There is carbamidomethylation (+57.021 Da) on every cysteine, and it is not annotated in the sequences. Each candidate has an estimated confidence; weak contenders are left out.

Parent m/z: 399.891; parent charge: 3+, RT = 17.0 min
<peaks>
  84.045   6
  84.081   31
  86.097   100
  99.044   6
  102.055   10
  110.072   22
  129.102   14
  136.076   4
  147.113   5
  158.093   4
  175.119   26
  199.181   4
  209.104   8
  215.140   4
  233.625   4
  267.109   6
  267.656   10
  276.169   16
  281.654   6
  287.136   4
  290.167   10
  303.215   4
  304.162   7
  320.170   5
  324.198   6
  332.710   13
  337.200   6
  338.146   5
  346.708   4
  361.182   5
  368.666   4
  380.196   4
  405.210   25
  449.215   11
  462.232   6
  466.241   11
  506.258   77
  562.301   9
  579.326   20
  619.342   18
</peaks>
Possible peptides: {"KAHELITTER": "99%"}
Mods: none
Molecular formula: C51H88N16O17
Calculated mass: 1196.6513 Da
Share of listed intensity explained: 82%
Cleavages seen: 7 of 9
Protein match: Protein CBFA2T3 (CBFA2T3, O75081)
Organism: Homo sapiens
Neutral mass: 1196.651 Da
Stretches of unproven order: K1-H3
Interpreted peaks:
<peaks>
  84.045   6 Imm-E-H2O
  84.081   31 Imm-K-NH3
  86.097   100 Imm-L/I
  99.044   6 none
  102.055   10 Imm-E
  110.072   22 Imm-H
  129.102   14 none
  136.076   4 none
  147.113   5 none
  158.093   4 y1-NH3
  175.119   26 y1
  199.181   4 none
  209.104   8 AH internal
  215.140   4 IT internal
  233.625   4 b4(2+)
  267.109   6 HE internal
  267.656   10 none
  276.169   16 none
  281.654   6 b5-NH3(2+)
  287.136   4 y2-NH3
  290.167   10 b5(2+)
  303.215   4 none
  304.162   7 y2
  320.170   5 b3-NH3
  324.198   6 none
  332.710   13 none
  337.200   6 b3
  338.146   5 AHE internal
  346.708   4 b6(2+)
  361.182   5 none
  368.666   4 none
  380.196   4 HEL internal
  405.210   25 y3
  449.215   11 b4-NH3
  462.232   6 none
  466.241   11 b4
  506.258   77 y4
  562.301   9 b5-NH3
  579.326   20 b5
  619.342   18 y5
</peaks>

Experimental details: The sample comes from Homo sapiens. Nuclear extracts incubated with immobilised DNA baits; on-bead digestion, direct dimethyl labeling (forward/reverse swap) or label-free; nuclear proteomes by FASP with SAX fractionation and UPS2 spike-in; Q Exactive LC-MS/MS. Sample conditions: method: label-free. For digestion, trypsin was used. Precursors were fragmented using HCD.